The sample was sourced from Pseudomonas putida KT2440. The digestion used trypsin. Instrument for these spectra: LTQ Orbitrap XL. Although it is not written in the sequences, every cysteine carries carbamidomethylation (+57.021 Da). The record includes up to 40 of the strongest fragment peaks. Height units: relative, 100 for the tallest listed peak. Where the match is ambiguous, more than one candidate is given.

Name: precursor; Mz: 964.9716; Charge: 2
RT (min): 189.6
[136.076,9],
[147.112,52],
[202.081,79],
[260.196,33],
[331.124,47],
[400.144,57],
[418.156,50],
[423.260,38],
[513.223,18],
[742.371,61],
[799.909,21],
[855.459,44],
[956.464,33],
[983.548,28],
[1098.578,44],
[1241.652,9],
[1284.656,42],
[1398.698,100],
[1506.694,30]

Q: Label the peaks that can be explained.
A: 1398.698 (y11+), 202.081 (b2+), 742.371 (y6+), 400.144 (b4-H2O+), 147.112 (y1+), 418.156 (b4+), 331.124 (b3+), 855.459 (y7+), 1098.578 (y9+), 1284.656 (y10+), 423.260 (y3+), 260.196 (y2+), 956.464 (p-NH3++), 1506.694 (b13+), 983.548 (y8+), 799.909 (y13++), 513.223 (b5-H2O+), 136.076 (immonium Y)

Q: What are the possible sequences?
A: SNESINWDKLGFDYIK (very high)

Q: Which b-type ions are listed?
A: b2, b3, b4 and b13.